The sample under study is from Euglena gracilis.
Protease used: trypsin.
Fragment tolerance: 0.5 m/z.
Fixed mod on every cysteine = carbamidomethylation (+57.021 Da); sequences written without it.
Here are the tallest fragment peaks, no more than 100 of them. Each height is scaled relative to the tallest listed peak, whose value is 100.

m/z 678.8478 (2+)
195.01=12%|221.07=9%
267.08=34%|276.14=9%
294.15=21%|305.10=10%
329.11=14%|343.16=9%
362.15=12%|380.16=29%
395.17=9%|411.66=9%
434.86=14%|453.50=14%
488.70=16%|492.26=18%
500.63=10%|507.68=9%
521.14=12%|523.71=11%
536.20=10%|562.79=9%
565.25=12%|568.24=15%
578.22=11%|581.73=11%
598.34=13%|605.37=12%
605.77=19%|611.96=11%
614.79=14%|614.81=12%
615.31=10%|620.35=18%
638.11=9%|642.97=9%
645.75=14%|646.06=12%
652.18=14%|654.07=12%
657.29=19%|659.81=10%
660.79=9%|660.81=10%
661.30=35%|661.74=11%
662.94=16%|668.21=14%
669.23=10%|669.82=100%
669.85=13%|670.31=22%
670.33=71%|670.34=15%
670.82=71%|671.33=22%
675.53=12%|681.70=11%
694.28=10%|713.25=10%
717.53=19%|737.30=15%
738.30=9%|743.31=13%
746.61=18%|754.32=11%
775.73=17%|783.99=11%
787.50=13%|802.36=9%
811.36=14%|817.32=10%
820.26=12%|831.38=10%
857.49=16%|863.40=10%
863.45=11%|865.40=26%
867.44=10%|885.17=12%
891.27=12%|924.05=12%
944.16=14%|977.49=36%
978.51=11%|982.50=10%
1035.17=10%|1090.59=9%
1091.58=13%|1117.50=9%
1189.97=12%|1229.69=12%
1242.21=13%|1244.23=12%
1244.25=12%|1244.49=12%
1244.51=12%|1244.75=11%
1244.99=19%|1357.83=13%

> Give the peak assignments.
b2 (267.08) | y2-H2O (276.14) | y2 (294.15) | b3-H2O (362.15) | b3 (380.16) | y3 (395.17) | y4 (492.26) | y5 (620.35) | p-H2O++ (669.82) | p-NH3++ (670.82) | b6 (737.30) | b6 isotope (738.30) | y7 (863.45) | b7 (865.40) | y8 (977.49) | y8 isotope (978.51) | y9 (1090.59)

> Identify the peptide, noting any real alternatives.
EHINNEKPTFK, 99%